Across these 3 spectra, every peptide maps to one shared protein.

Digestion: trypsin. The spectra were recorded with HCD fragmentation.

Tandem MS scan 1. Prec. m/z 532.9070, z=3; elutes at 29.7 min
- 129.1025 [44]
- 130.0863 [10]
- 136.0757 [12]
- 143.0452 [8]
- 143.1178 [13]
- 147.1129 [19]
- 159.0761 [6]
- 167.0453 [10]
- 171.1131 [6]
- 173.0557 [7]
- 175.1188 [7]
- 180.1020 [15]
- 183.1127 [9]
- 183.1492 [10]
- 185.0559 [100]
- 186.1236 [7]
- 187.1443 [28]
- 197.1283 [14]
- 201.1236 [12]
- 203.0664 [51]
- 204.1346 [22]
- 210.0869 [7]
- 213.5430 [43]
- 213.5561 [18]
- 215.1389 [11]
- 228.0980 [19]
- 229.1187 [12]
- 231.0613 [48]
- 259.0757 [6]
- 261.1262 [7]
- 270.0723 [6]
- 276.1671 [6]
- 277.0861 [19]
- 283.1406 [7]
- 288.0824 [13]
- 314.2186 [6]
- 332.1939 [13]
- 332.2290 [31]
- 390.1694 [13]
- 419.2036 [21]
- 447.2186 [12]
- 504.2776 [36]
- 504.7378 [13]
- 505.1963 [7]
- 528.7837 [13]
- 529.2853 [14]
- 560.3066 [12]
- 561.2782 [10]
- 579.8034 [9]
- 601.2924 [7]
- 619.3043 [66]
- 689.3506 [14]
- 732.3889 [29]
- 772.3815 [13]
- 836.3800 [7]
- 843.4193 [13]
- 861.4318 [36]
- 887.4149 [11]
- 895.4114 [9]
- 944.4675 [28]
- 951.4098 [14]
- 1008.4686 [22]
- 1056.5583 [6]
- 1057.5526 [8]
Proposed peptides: {"DDGSTLM[+15.9949]EIDGDKGK": "99%"}
Peak identities: {"y1-H2O": 129.1025, "y1-NH3": 130.0863, "y1": 147.1129, "y2-H2O": 186.1236, "a2": 203.0664, "y2": 204.1346, "b2": 231.0613, "b3-H2O": 270.0723, "b3": 288.0824, "y3-H2O": 314.2186, "y3": 332.2290, "LM[+15.9949]E internal": 390.1694, "y5": 504.2776, "y9++": 504.7378, "M[+15.9949]EID internal": 505.1963, "y10++": 561.2782, "y6-H2O": 601.2924, "y6": 619.3043, "y7": 732.3889, "y8-H2O": 843.4193, "y8": 861.4318, "y9-CH4SO": 944.4675, "y9": 1008.4686, "y10-CH4SO": 1057.5526}

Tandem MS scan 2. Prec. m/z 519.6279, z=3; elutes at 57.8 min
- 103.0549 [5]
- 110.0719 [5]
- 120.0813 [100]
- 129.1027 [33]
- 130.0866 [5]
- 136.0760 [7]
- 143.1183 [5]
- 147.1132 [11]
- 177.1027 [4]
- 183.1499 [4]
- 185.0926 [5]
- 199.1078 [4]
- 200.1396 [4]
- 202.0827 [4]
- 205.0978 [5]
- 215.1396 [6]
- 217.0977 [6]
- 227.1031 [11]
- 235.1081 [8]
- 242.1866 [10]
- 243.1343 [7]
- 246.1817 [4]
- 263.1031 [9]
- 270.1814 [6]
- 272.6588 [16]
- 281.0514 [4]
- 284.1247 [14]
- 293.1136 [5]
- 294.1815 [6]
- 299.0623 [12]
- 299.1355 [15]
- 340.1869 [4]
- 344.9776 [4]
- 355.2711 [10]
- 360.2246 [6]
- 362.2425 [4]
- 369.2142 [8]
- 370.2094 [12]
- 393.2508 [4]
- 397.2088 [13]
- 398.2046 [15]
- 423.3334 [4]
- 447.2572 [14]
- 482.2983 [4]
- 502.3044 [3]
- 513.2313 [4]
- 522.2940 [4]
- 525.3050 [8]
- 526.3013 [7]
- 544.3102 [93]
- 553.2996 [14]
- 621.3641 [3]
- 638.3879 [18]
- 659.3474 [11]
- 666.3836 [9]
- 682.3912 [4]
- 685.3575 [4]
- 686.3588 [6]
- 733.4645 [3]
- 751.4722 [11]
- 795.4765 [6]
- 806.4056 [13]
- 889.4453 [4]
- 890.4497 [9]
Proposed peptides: {"LKIPEGLFDPSNVK": "99%"}
Peak identities: {"imm. F": 120.0813, "y1-H2O": 129.1027, "y1-NH3": 130.0866, "y1": 147.1132, "PS internal": 185.0926, "PE-CO internal": 199.1078, "SN internal": 202.0827, "PE internal": 227.1031, "FD-CO internal": 235.1081, "b2": 242.1866, "y2": 246.1817, "FD internal": 263.1031, "y5++": 272.6588, "PEG internal": 284.1247, "PSN internal": 299.1355, "IPE internal": 340.1869, "b3": 355.2711, "y3": 360.2246, "IPEG internal": 397.2088, "PSNV internal": 398.2046, "y4": 447.2572, "y5-H2O": 526.3013, "y5": 544.3102, "b6-NH3": 621.3641, "b6": 638.3879, "b7-H2O": 733.4645, "b7": 751.4722, "y7": 806.4056}

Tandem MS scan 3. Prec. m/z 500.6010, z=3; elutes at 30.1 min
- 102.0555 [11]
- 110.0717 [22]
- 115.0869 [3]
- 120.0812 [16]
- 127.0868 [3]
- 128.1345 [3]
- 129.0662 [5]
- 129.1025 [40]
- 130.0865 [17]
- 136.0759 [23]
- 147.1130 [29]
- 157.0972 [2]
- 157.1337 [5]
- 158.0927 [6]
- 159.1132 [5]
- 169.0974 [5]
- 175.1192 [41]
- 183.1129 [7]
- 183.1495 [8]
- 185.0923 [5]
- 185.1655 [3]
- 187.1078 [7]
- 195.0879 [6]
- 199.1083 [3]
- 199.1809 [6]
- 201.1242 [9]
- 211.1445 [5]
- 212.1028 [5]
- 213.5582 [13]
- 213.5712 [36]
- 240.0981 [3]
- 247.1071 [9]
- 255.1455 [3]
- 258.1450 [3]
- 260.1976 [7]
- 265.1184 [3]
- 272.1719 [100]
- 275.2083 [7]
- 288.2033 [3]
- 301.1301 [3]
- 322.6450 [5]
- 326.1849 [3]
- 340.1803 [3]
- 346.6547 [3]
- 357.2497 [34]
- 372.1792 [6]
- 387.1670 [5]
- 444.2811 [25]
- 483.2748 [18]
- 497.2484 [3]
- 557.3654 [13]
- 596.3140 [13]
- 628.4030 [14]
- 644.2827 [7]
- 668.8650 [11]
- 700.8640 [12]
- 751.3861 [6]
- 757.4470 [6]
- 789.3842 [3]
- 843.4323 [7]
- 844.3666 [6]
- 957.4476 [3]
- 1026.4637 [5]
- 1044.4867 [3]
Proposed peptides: {"VPRENM[+15.9949]EAISPLK": "99%"}
Peak identities: {"imm. E": 102.0555, "y1-H2O": 129.1025, "y1-NH3": 130.0865, "y1": 147.1130, "y2": 260.1976, "y3": 357.2497, "b6++": 372.1792, "y4": 444.2811, "PREN internal": 497.2484, "y5": 557.3654, "b5": 596.3140, "y6": 628.4030, "PRENM[+15.9949] internal": 644.2827, "y12-CH4SO++": 668.8650, "y12++": 700.8640, "y7": 757.4470}

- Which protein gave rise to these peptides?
  Actin-like protein 6A (ACTL6A, O96019, Homo sapiens).

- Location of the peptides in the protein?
  DDGSTLMEIDGDKGK (48-62), VPRENMEAISPLK (77-89), LKIPEGLFDPSNVK (302-315).

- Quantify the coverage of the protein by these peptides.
  10% of the protein: 42 of 429 residues.